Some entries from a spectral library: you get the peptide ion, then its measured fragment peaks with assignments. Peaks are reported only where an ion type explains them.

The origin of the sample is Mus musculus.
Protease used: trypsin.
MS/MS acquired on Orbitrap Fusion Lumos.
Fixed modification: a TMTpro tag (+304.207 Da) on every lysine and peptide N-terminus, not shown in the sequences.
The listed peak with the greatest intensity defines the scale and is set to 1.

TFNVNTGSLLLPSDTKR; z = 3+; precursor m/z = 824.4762
x:175.118; relInt:0.087; id:y_1
x:305.216; relInt:0.167; id:intact tag
x:354.738; relInt:0.105; id:y_3(2+)
x:553.334; relInt:0.145; id:b_2
x:667.375; relInt:0.376; id:b_3
x:708.470; relInt:0.317; id:y_3
x:766.442; relInt:0.273; id:b_4
x:818.805; relInt:0.159; id:precursor-NH3(3+)
x:880.487; relInt:0.233; id:b_5
x:990.549; relInt:0.220; id:y_6-NH3
x:1007.578; relInt:1.000; id:y_6
x:1107.570; relInt:0.121; id:b_8-H2O
x:1120.659; relInt:0.335; id:y_7
x:1125.589; relInt:0.105; id:b_8
x:1221.645; relInt:0.124; id:b_9-NH3
x:1233.747; relInt:0.194; id:y_8
x:1238.676; relInt:0.117; id:b_9
x:1351.758; relInt:0.180; id:b_10
Estimated confidence: 0.99

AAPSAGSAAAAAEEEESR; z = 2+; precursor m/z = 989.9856
x:158.092; relInt:0.043; id:y_1-NH3
x:175.118; relInt:0.142; id:y_1
x:245.124; relInt:0.044; id:y_2-NH3
x:262.150; relInt:0.319; id:y_2
x:305.213; relInt:0.229; id:intact tag
x:313.150; relInt:0.039; id:PSAG internal
x:348.255; relInt:0.255; id:a_1
x:376.251; relInt:1.000; id:b_1
x:391.192; relInt:0.132; id:y_3
x:419.293; relInt:0.177; id:a_2
x:447.288; relInt:0.799; id:b_2
x:471.217; relInt:0.033; id:PSAGSA internal
x:520.235; relInt:0.203; id:y_4
x:603.380; relInt:0.037; id:a_4
x:631.372; relInt:0.085; id:b_4
x:649.277; relInt:0.278; id:y_5
x:702.409; relInt:0.099; id:b_5
x:759.434; relInt:0.051; id:b_6
x:778.317; relInt:0.054; id:y_6
x:846.460; relInt:0.055; id:b_7
x:849.356; relInt:0.101; id:y_7
x:917.499; relInt:0.081; id:b_8
x:920.395; relInt:0.130; id:y_8
x:1059.577; relInt:0.069; id:b_10
x:1062.469; relInt:0.169; id:y_10
x:1130.608; relInt:0.068; id:b_11
x:1133.507; relInt:0.081; id:y_11
x:1201.647; relInt:0.032; id:b_12
x:1220.539; relInt:0.076; id:y_12
x:1277.557; relInt:0.214; id:y_13
x:1348.593; relInt:0.122; id:y_14
x:1435.626; relInt:0.133; id:y_15
x:1514.667; relInt:0.064; id:y_16-H2O
x:1532.678; relInt:0.953; id:y_16
x:1603.717; relInt:0.373; id:y_17
Estimated confidence: 0.99

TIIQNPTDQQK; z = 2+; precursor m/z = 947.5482
x:305.214; relInt:0.311; id:intact tag
x:378.267; relInt:0.120; id:a_1
x:406.261; relInt:0.840; id:b_1
x:451.319; relInt:0.549; id:y_1
x:491.351; relInt:0.162; id:a_2
x:501.333; relInt:0.173; id:b_2-H2O
x:519.346; relInt:0.991; id:b_2
x:579.379; relInt:0.326; id:y_2
x:632.430; relInt:0.736; id:b_3
x:690.410; relInt:0.263; id:y_3-NH3
x:707.435; relInt:0.461; id:y_3
x:732.494; relInt:0.104; id:a_4
x:760.488; relInt:0.651; id:b_4
x:822.461; relInt:0.200; id:y_4
x:846.538; relInt:0.186; id:a_5
x:874.528; relInt:0.725; id:b_5
x:923.516; relInt:0.089; id:y_5
x:939.038; relInt:0.160; id:precursor-NH3(2+)
x:1020.561; relInt:1.000; id:y_6
x:1134.605; relInt:0.363; id:y_7
x:1170.628; relInt:0.115; id:b_8-NH3
x:1187.657; relInt:0.329; id:b_8
x:1245.634; relInt:0.126; id:y_8-NH3
x:1262.666; relInt:0.147; id:y_8
x:1375.741; relInt:0.147; id:y_9
x:1488.838; relInt:0.101; id:y_10
Estimated confidence: 0.99

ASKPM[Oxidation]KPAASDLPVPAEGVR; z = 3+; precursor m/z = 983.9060
x:158.092; relInt:0.045; id:y_1-NH3
x:175.119; relInt:0.213; id:y_1
x:298.139; relInt:0.040; id:PAE internal
x:305.214; relInt:0.268; id:intact tag
x:331.208; relInt:0.262; id:y_3
x:348.257; relInt:0.069; id:a_1
x:376.251; relInt:0.169; id:b_1
x:448.296; relInt:0.078; id:b_3(2+)
x:454.231; relInt:0.037; id:PAEGV internal
x:460.252; relInt:0.040; id:y_4
x:463.284; relInt:0.117; id:b_2
x:611.313; relInt:0.100; id:y_6-NH3
x:628.341; relInt:0.327; id:y_6
x:824.462; relInt:0.354; id:y_8
x:867.588; relInt:0.152; id:a_3
x:895.585; relInt:0.251; id:b_3
x:937.544; relInt:1.000; id:y_9
x:1007.080; relInt:0.108; id:b_11(2+)
x:1035.552; relInt:0.056; id:y_10-NH3
x:1052.563; relInt:0.058; id:y_10
x:1139.601; relInt:0.144; id:y_11
x:1210.641; relInt:0.112; id:y_12
x:1281.677; relInt:0.079; id:y_13
x:1378.728; relInt:0.609; id:y_14
x:1507.975; relInt:0.236; id:b_6-CH4SO
x:1949.159; relInt:0.196; id:b_11-CH4SO
x:1991.124; relInt:0.192; id:y_17-CH4SO
x:2013.167; relInt:0.048; id:b_11
x:2062.247; relInt:0.045; id:b_12-CH4SO
x:2510.455; relInt:0.045; id:y_19-CH4SO
Estimated confidence: 0.99

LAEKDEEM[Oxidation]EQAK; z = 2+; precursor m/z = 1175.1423
x:305.214; relInt:0.634; id:intact tag
x:418.299; relInt:0.416; id:b_1
x:451.320; relInt:1.000; id:y_1
x:489.335; relInt:0.321; id:b_2
x:522.357; relInt:0.420; id:y_2
x:650.416; relInt:0.358; id:y_3
x:779.460; relInt:0.184; id:y_4
x:862.500; relInt:0.169; id:y_5-CH4SO
x:991.537; relInt:0.233; id:y_6-CH4SO
x:1050.679; relInt:0.217; id:b_4
x:1120.578; relInt:0.156; id:y_7-CH4SO
x:1143.146; relInt:0.266; id:precursor-CH4SO(2+)
x:1165.708; relInt:0.462; id:b_5
x:1294.747; relInt:0.181; id:b_6
Estimated confidence: 0.99